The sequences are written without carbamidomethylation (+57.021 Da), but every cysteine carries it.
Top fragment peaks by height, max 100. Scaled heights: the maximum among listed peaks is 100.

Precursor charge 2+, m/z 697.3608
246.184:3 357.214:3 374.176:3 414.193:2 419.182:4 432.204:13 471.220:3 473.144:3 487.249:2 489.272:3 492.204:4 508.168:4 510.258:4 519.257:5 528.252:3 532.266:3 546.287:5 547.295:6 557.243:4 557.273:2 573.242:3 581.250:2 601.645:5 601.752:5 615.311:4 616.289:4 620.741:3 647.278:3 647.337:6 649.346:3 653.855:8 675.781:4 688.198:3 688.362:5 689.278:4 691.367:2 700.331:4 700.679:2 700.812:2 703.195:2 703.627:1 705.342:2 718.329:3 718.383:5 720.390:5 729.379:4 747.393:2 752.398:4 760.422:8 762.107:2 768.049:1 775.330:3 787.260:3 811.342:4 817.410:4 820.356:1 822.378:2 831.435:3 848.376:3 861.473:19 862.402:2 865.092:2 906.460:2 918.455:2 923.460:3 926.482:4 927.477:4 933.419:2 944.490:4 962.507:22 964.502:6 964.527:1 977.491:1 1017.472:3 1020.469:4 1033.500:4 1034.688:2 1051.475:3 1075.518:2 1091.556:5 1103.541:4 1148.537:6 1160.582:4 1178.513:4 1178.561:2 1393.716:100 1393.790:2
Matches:
  SKSETTITGDQVK (0.99)
Mods: none
Molecular formula: C57H100N16O24
Theoretical neutral mass: 1392.7096 Da
Precursor error: -1.9 ppm
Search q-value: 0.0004
Source protein: Adenylate kinase 9 (Ak9, G3UYQ4)
Residues: 516-528
Protein's organism: Mus musculus
Precursor neutral mass: 1392.707 Da
Order taken from the database: K2-S3, V12-K13
Peak annotations:
  246.184 y2
  357.214 y3-NH3
  414.193 b4-H2O
  432.204 b4
  489.272 y4
  546.287 y5
  615.311 b12-H2O^2
  616.289 b6-H2O
  647.337 y6
  653.855 y12^2
  688.362 prec-H2O^2
  729.379 b7-H2O
  747.393 b7
  760.422 y7
  861.473 y8
  944.490 y9-H2O
  962.507 y9
  1020.469 b10
  1091.556 y10
  1148.537 b11
  1160.582 y11-H2O
  1393.716 prec

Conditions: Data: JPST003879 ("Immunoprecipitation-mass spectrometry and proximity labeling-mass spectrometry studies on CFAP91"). The analysed material came from Mus musculus. Sample details: method: nanoLC-MS/MS, timsTOF Pro. The peptides result from digestion with trypsin.